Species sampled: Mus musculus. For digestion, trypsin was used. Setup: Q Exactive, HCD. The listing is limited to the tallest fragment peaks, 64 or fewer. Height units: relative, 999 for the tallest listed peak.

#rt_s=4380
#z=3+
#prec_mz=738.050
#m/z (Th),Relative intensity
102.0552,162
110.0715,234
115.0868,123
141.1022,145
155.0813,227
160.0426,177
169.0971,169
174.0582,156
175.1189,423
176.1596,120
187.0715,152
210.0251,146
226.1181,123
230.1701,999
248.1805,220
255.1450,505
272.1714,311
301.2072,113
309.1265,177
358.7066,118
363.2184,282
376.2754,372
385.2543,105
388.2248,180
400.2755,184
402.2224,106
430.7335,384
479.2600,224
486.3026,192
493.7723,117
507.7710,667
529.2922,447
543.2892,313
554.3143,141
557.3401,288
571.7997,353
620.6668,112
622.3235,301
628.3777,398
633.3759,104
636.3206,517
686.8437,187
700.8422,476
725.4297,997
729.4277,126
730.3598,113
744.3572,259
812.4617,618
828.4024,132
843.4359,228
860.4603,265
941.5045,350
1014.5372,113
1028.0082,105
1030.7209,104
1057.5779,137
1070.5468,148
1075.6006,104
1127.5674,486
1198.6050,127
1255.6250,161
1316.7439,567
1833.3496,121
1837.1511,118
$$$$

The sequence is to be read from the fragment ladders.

Neutral mass 2211.128 Da (precursor m/z 738.050, 3+).

y series | from C-terminus | start H2O + H+ (19.018):
y1 175.1189: +156.1011 = R
y2 272.1714: +97.0525 = P
y3 385.2543: +113.0829 = L/I
y4 486.3026: +101.0483 = T
y5 557.3401: +71.0375 = A
y6 628.3777: +71.0376 = A
y7 725.4297: +97.0520 = P
y8 812.4617: +87.0320 = S
y9 941.5045: +129.0428 = E
y10 1070.5468: +129.0423 = E
y11 1127.5674: +57.0206 = G
y12 1198.6050: +71.0376 = A
y13 1255.6250: +57.0200 = G
From the last y ion up to MH+: 956.51 = residues left unassigned

Stepping through the b ions from the N-terminus, beginning from a proton (1.007):
b 860.4603: +859.4530 = residues left unassigned
b 1014.5372: +154.0769 = a gap that fits G + P (order open)

Given the precursor mass, the b ion at 860.4603 and the y ion at 1255.6250 break bonds that are 97.06 apart: P

From these steps alone: {859.4530}PGAGEESPAATLPR. L stands for leucine or isoleucine, which have the same mass.

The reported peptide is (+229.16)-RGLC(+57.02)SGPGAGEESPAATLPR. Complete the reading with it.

859.4530: (+229.16)-RGLC(+57.02)SG, 859.454 by calculation
Calculated mass 2211.127 Da; observed 2211.128 Da.

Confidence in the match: confident
Peak assignments:
230.1701 tag ion
725.4297 y7
507.7710 b8++
812.4617 y8
636.3206 b11++
255.1450 y2-NH3
1127.5674 y11
700.8422 b12++
175.1189 y1
628.3777 y6
430.7335 b6++
571.7997 b10++
941.5045 y9
543.2892 b9++
272.1714 y2
557.3401 y5
363.2184 y7++
860.4603 b6
744.3572 b13++
843.4359 b6-NH3
155.0813 internal-GP
479.2600 b7++
486.3026 y4
169.0971 internal-PA
102.0552 E immonium
1255.6250 y13
187.0715 internal-GE
1070.5468 y10
141.1022 internal-PA-CO
828.4024 b15++
1198.6050 y12
226.1181 internal-PGA
358.7066 b4++
1014.5372 b8
402.2224 b5++
385.2543 y3